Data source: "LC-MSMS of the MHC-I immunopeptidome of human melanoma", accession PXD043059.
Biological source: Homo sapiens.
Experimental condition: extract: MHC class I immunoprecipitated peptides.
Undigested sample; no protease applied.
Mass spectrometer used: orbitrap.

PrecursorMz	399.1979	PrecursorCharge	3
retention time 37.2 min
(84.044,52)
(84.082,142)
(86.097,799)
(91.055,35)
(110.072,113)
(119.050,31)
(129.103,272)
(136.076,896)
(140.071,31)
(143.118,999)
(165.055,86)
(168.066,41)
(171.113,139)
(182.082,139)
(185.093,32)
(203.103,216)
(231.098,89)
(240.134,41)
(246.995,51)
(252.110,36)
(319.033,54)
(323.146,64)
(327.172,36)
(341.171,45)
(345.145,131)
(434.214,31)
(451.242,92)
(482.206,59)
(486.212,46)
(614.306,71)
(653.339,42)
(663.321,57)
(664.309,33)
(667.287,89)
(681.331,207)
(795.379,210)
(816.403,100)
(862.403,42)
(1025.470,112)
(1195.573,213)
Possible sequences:
- GLTEKANHYY 0.99
Modifications: none
Chemical formula: C54H78N14O17
Matched intensity: 78%
Source protein: Integrator complex subunit 11 (INTS11, Q5TA45)
Protein positions: 270-279
Annotation:
| m/z | ion |
|---|---|
| 143.118 | a2 |
| 136.076 | Y immonium |
| 86.097 | L/I immonium |
| 203.103 | int(TE-CO) |
| 1195.573 | precursor |
| 795.379 | y6 |
| 84.082 | K-NH3 immonium |
| 171.113 | b2 |
| 182.082 | y1 |
| 345.145 | y2 |
| 110.072 | H immonium |
| 1025.470 | y8 |
| 451.242 | int(KANH) |
| 667.287 | y5 |
| 231.098 | int(TE) |
| 323.146 | int(ANH) |
| 482.206 | y3 |
| 84.044 | E-H2O immonium |
| 486.212 | int(ANHY) |
| 252.110 | int(NH) |